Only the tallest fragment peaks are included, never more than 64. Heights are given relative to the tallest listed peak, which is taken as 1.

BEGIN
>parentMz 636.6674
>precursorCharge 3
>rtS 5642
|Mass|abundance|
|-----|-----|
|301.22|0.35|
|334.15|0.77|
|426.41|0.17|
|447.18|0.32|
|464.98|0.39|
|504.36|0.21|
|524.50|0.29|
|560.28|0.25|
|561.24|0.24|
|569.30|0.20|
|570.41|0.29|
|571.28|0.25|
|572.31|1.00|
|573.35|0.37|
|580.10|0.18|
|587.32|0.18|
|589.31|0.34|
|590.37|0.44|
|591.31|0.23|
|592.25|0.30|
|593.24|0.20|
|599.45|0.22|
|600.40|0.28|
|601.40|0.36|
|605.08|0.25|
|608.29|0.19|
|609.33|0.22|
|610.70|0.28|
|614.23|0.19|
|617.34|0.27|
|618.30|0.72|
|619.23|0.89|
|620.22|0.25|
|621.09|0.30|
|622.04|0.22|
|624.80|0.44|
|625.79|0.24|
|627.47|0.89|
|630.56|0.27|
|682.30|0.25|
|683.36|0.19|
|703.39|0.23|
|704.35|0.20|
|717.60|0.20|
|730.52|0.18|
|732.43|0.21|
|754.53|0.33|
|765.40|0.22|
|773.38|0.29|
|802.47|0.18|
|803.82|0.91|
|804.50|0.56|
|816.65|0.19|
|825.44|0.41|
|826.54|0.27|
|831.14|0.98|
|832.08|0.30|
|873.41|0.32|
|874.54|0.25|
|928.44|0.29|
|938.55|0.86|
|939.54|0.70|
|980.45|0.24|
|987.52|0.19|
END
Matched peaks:
334.15 → b3
464.98 → y9²⁺
928.44 → y9
610.70 → y11²⁺
617.34 → b6
980.45 → b9
732.43 → y7
504.36 → b5
717.60 → b13²⁺
816.65 → y16²⁺
802.47 → b15²⁺
What it could be:
* FEGAVIAYEPVWAIGTGK - likely, 65%
Neutral mass: 1906.980 Da

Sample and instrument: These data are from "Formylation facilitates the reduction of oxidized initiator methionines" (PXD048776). Organism of origin: Escherichia coli. Conditions of this sample: method: C18 nanoLC, Orbitrap Fusion Lumos, positive mode, DDA CID. The proteins were cleaved with trypsin. Dissociation method: CID. MS2 resolution: low (0.5 m/z tolerance).